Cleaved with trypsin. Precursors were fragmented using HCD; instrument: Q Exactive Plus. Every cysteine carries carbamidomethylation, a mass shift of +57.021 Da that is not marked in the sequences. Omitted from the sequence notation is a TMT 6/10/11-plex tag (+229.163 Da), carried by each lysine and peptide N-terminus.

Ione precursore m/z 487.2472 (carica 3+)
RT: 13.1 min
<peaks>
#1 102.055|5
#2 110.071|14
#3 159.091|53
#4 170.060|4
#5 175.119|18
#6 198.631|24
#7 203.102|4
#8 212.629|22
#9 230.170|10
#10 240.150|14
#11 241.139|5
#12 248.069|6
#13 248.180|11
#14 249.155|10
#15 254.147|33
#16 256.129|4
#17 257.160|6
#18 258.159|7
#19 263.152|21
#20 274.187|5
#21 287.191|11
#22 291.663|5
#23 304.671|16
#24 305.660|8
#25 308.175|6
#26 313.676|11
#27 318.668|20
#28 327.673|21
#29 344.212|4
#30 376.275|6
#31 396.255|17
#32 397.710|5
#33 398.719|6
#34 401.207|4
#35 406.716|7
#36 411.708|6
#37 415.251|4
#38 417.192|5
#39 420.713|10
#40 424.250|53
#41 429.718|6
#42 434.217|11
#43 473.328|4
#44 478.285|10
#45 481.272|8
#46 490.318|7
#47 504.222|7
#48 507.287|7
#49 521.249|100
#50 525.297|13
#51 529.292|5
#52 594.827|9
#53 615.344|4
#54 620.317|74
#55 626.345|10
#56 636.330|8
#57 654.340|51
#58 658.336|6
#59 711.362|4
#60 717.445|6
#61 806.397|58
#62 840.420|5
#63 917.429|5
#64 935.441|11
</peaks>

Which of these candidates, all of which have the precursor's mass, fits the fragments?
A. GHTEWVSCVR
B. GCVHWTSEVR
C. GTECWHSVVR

Candidate A, GHTEWVSCVR.

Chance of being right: 99%
Interpreted peaks: 102.055 -> immonium E, 110.071 -> immonium H, 159.091 -> immonium W, 175.119 -> y1, 212.629 -> b2 2+, 230.170 -> whole tag, 248.069 -> internal SC, 254.147 -> b3-H2O 2+, 257.160 -> y2-NH3, 263.152 -> b3 2+, 274.187 -> y2, 287.191 -> b1, 318.668 -> b4-H2O 2+, 327.673 -> b4 2+, 396.255 -> a2, 411.708 -> b5-H2O 2+, 417.192 -> y3-NH3, 420.713 -> b5 2+, 424.250 -> b2, 434.217 -> y3, 504.222 -> y4-NH3, 507.287 -> b3-H2O, 521.249 -> y4, 525.297 -> b3, 620.317 -> y5, 626.345 -> a4, 636.330 -> b4-H2O, 654.340 -> b4, 806.397 -> y6, 840.420 -> b5, 917.429 -> y7-H2O, 935.441 -> y7